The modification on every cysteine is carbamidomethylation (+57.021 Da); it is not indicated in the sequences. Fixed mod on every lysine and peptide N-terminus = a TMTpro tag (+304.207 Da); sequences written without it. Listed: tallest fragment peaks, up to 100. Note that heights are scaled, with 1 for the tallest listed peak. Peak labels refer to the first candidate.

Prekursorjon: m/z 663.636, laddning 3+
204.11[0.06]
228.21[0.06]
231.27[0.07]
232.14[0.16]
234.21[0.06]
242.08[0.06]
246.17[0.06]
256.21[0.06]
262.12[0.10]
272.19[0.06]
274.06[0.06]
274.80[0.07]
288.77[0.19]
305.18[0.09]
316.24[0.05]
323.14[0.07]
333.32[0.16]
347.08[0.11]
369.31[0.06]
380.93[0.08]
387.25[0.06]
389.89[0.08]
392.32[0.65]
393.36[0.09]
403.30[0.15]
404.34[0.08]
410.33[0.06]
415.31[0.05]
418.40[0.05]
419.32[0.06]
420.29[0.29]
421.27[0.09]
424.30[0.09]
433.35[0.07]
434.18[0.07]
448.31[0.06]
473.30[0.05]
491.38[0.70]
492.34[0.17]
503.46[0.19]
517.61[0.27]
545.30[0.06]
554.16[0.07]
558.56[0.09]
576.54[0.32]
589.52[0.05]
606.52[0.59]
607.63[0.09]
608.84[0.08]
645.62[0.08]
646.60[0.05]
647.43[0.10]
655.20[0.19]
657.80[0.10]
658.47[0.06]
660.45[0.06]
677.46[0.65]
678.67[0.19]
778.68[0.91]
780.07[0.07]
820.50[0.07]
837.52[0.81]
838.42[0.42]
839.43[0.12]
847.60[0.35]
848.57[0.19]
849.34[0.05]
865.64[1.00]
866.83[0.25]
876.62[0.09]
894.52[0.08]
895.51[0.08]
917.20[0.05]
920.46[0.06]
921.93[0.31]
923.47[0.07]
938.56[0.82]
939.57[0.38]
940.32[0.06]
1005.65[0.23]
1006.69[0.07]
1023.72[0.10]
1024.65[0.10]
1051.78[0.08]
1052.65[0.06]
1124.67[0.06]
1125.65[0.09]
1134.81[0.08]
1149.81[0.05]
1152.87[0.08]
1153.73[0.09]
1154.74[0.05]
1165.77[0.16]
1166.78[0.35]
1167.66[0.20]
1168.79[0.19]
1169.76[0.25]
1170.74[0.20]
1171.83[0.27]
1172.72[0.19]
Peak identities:
232.14	y2
333.32	y3
420.29	y4
491.38	y5
677.46	y7
837.52	y8
419.32	y8^2
938.56	y9
1124.67	y10
392.32	b1
576.54	b3
778.68	b5
865.64	b6
1051.78	b7
1152.87	b8
403.30	y4-NH3
660.45	y7-NH3
558.56	b3-H2O
847.60	b6-H2O
606.52	y6 or y11^2
657.80	p-H2O^3
393.36	b1+i
421.27	y4+i
492.34	y5+i
838.42	y8+i
848.57	b6-H2O+i
866.83	b6+i
939.57	y9+i
1052.65	b7+i
Candidate sequences:
1) SPSSDSWTCADASTGR: firm
Elemental formula: C74[13C]7H126N22[15N]2O32S
Monoisotopic mass: 1987.8866 Da
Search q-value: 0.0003
Source protein: ADP-ribosylation factor GTPase-activating protein 1 (Arfgap1, Q9EPJ9)
Organism: Mus musculus
Measured neutral mass: 1987.886 Da
Residues whose order the peaks leave open: P2-S3, S4-D5, A10-D11, G15-R16

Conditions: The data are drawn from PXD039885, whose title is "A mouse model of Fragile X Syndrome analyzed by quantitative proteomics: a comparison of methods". Species: Mus musculus. Experimental condition: material: cerebellum; tmt mix: wild type and Fmr1 knockout. Proteins were cut into peptides with trypsin. Run on Orbitrap Eclipse, fragmented with HCD. MS2 resolution: low (0.5 m/z tolerance).